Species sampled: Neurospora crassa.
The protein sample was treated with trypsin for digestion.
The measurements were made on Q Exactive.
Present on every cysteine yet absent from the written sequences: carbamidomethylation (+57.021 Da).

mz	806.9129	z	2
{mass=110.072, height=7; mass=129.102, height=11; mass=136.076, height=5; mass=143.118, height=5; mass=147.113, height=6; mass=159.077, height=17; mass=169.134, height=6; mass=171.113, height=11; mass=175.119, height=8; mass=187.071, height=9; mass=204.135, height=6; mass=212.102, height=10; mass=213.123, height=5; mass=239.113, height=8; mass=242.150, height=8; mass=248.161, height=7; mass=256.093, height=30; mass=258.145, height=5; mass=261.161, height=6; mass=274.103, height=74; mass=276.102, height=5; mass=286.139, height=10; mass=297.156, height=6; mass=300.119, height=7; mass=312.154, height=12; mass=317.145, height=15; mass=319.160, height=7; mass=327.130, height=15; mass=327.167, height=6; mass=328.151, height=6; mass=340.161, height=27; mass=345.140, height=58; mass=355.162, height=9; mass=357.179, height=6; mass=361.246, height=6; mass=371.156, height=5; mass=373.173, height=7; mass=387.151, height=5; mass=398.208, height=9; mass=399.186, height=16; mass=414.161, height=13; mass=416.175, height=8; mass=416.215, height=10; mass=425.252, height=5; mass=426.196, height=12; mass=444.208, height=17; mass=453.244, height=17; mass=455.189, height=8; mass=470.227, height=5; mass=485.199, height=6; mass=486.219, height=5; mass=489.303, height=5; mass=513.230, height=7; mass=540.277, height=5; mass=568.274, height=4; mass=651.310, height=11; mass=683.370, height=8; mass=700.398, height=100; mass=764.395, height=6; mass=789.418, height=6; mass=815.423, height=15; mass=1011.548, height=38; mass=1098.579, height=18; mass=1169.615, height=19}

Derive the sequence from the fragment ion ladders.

The precursor ion (m/z 806.9129, charge 2+) has a neutral mass of 1611.811 Da.

Start at 19.018 (water plus a proton) and follow the y series from the C-terminus:
y1 147.113: +128.095 = K
y2 248.161: +101.048 = T
y3 361.246: +113.085 = L/I
y4 489.303: +128.057 = Q
y6 700.398: +211.095 = a gap, perhaps N + P
y7 815.423: +115.025 = D
y9 1011.548: +196.125 = a gap, perhaps P + V
y10 1098.579: +87.031 = S
y11 1169.615: +71.036 = A
From the end of the y ladder to the whole peptide (MH+): 443.20 = an unassigned stretch

b series from the N-terminal end, starting value H+ (1.007):
b2 159.077: +158.070 = a gap, perhaps A + S, or G + T
b3 274.103: +115.026 = D
b4 345.140: +71.037 = A
b5 444.208: +99.068 = V

That gives (158.070 Da)DAVAS(196.125 Da)D(211.095 Da)QLTK; these steps do not settle the rest. Leu and Ile weigh the same, so both are written L.

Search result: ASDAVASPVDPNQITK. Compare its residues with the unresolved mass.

- AS: calculated 158.069, observed 158.070
- PV: calculated 196.121, observed 196.125
- PN: calculated 211.096, observed 211.095
Peptide mass: 1611.810 Da (calculated).

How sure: 0.99
Labelled peaks: 700.398 y6, 274.103 b3, 345.140 b4, 1011.548 y9, 256.093 b3-H2O, 340.161 internal PNQ, 1169.615 y11, 1098.579 y10, 444.208 b5, 453.244 internal PNQI, 159.077 b2, 399.186 internal SPVD, 815.423 y7, 317.145 a4, 327.130 b4-H2O, 426.196 b5-H2O, 312.154 internal PVD, 129.102 y1-H2O, 171.113 internal AV, 651.310 internal PVDPNQ, 416.215 a5, 212.102 internal PN, 286.139 internal DAV, 187.071 internal DA, 242.150 internal QI, 455.189 internal DPNQ, 683.370 y6-NH3, 248.161 y2, 373.173 internal SDAV, 147.113 y1, 361.246 y3, 357.179 internal DAVA, 489.303 y4, 258.145 internal VAS, 143.118 internal AV-CO